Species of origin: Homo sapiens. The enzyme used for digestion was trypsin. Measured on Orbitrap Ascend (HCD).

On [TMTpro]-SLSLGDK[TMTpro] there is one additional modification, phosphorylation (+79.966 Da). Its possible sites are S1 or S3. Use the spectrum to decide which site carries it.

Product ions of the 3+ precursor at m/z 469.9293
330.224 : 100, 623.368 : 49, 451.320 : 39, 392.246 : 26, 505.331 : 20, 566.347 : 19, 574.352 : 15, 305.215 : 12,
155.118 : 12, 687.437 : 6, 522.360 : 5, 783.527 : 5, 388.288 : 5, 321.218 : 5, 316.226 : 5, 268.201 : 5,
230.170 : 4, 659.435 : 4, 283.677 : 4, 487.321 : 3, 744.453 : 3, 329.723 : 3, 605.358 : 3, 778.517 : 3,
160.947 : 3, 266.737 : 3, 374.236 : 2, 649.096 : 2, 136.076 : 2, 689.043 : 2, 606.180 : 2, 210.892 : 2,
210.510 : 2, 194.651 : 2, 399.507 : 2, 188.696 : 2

With the modification on S3 there is a fit to b1 at 392.246 and b2 at 505.331; with it on S1 there is not. Site assignment: S3 ([TMTpro]-SLS[Phospho]LGDK[TMTpro]).

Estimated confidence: secure
Annotation: y3 at 623.368; y1 at 451.320; b1 at 392.246; b2 at 505.331; y2 at 566.347; b3-H3PO4 at 574.352; tag ion at 305.215; b4-H3PO4 at 687.437; y2^2 at 283.677; b2-H2O at 487.321; b5-H3PO4 at 744.453; y3-H2O at 605.358